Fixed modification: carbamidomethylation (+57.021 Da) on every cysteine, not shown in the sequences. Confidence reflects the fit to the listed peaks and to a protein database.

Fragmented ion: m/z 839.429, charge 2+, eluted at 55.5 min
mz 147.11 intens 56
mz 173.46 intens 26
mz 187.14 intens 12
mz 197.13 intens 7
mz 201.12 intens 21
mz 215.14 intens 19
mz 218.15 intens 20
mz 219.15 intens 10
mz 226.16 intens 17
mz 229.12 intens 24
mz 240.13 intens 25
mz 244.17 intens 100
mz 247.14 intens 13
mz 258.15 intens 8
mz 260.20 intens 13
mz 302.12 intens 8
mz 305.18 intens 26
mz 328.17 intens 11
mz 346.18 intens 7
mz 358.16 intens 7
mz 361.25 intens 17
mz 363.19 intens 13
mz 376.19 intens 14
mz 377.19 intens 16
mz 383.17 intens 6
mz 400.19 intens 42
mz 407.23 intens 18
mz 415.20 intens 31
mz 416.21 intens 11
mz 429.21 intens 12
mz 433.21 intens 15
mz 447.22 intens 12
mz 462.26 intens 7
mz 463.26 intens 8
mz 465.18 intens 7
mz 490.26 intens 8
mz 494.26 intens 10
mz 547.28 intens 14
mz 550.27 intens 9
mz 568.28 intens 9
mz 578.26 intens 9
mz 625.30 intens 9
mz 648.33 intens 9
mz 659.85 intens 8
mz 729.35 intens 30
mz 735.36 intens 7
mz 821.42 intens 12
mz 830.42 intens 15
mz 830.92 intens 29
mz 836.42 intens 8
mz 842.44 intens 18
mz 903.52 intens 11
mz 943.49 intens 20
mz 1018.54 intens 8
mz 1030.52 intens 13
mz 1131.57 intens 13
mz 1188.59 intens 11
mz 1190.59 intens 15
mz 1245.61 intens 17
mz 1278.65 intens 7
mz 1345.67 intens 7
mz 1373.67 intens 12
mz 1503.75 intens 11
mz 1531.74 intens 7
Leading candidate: RGADLSELTSTGGQSAK (0.50) / RGADLSEITSTGGQSAK (0.50)
These differ only by I and L, which have the same mass.
Observed mass: 1676.843 Da
Interpreted peaks, taking the likeliest candidate: 147.11 = y1, 187.14 = int LT-CO, 197.13 = int LT-H2O, 201.12 = y2-NH3, 215.14 = int LT, 218.15 = y2, 229.12 = int DL, 305.18 = y3, 383.17 = b4-NH3, 400.19 = b4, 416.21 = y4-NH3, 490.26 = y5, 547.28 = y6, 648.33 = y7, 729.35 = b7, 735.36 = y8, 830.42 = prec-H2O²⁺, 830.92 = prec-NH3²⁺, 836.42 = y9, 842.44 = b8, 943.49 = b9, 1030.52 = b10, 1131.57 = b11, 1188.59 = b12, 1245.61 = b13, 1278.65 = y13, 1345.67 = a14, 1373.67 = b14, 1503.75 = a16, 1531.74 = b16

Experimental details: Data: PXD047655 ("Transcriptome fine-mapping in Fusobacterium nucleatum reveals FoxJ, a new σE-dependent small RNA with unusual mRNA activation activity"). The sample originates from Fusobacterium nucleatum subsp. nucleatum ATCC 23726. Experimental condition: strain: ATCC 23726; material: cells; genome: NZ_CP028109.1. For digestion, trypsin was used. Instrument: Orbitrap Fusion, HCD.